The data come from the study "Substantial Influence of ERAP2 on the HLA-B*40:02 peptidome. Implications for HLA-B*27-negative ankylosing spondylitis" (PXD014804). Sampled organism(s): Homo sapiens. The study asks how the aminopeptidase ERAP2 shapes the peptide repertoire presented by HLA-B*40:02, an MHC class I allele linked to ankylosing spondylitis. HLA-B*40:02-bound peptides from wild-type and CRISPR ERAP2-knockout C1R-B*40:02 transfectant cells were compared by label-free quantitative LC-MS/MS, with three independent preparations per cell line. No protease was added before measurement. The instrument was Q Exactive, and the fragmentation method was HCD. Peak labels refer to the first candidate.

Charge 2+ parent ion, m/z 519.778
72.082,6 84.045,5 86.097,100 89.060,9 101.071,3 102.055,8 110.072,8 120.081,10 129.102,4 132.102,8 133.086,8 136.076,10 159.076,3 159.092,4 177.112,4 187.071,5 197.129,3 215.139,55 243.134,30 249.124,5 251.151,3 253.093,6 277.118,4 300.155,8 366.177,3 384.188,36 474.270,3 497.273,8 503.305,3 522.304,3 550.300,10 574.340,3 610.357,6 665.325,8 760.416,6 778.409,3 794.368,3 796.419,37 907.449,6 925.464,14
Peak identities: 132.10: y1; 384.19: y3; 497.27: y4; 610.36: y5; 796.42: y7; 925.46: y8; 243.13: b2; 300.16: b3; 907.45: b8; 366.18: y3-H2O; 778.41: y7-H2O; 215.14: a2; 159.08: EG-CO internal; 187.07: EG internal; 251.15: IH internal; 253.09: HD internal; 84.05: immonium E-H2O; 86.10: immonium L/I; 102.06: immonium E; 110.07: immonium H
Proposed sequence: LEGELIHDL (confidence 0.99)
Molecular formula: C46H75N11O16
Theoretical neutral mass: 1037.5393 Da
Intensity explained: 76%
Bond coverage: 7 of 8